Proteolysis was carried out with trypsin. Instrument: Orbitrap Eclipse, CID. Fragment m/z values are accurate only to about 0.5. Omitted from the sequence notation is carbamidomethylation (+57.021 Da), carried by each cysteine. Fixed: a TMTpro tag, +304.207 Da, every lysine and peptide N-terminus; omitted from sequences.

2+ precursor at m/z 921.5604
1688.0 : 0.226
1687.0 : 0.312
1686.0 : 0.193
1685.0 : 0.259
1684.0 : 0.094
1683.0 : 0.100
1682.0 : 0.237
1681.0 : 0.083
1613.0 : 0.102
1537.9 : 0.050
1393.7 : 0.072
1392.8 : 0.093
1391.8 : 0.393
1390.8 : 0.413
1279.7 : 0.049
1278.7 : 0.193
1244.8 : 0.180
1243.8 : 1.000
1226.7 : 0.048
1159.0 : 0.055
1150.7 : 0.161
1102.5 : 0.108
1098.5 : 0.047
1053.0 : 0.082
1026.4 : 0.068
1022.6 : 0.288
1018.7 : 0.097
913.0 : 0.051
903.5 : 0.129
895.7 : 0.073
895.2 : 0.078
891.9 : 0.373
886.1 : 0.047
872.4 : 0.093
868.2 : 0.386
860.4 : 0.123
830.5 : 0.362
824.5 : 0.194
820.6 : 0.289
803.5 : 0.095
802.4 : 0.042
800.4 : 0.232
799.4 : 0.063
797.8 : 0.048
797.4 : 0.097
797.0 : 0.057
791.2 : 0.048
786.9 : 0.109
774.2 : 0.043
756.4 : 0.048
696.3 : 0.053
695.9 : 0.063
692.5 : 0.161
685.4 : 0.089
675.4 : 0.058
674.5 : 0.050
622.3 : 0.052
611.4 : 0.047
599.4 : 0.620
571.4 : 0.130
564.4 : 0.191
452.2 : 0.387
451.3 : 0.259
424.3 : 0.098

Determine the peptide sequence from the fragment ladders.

A neutral mass of 1841.106 Da follows from the precursor at m/z 921.5604 with charge 2+.

y-ion ladder, read starting at the C-terminus, from H2O plus a proton (19.018):
y1 451.3: +432.3 = K(+304.21)
y2 564.4: +113.1 = L/I
y3 692.5: +128.1 = Q
y4 820.6: +128.1 = Q
y6 1018.7: +198.1 = a gap (could be P + T, or V + V, in either order)
y8 1243.8: +225.1 = a gap (could be P + Q, in either order)
y9 1390.8: +147.0 = F
Subtract the last y ion from the whole peptide (MH+): 451.3 = F with the terminal +304.21

Take a proton (1.007) as the start and read the b series from the N-terminus:
b1 452.2: +451.2 = F with the terminal +304.21
b2 599.4: +147.2 = F
b4 824.5: +225.1 = a gap (could be P + Q, in either order)
b6 1022.6: +198.1 = a gap (could be P + T, or V + V, in either order)
b7 1150.7: +128.1 = Q
b8 1278.7: +128.0 = Q
From the last b ion to the whole peptide (MH+, less water): 545.4 = a gap (could be K(+304.21) + L/I, in either order)

Result: FF(225.1 Da)(198.1 Da)QQLK, incomplete where a mass is shown. Each L may be isoleucine.

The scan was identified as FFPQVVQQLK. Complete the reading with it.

PQ weighs 225.111, for the gap of 225.1.
VV weighs 198.137, for the gap of 198.1.
The peptide's calculated mass is 1841.106 Da.

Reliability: 0.99
Marked peaks:
- 1243.8: y8
- 599.4: b2
- 1390.8: y9
- 452.2: b1
- 820.6: y4
- 1022.6: b6
- 451.3: y1
- 824.5: b4
- 1278.7: b8
- 564.4: y2
- 1244.8: y8 iso1
- 692.5: y3
- 1150.7: b7
- 571.4: a2
- 424.3: a1
- 1018.7: y6
- 803.5: y4-NH3
- 695.9: y9^2+
- 675.4: y3-NH3
- 622.3: y8^2+
- 674.5: y3-H2O
- 1279.7: b8 iso1
- 1226.7: y8-NH3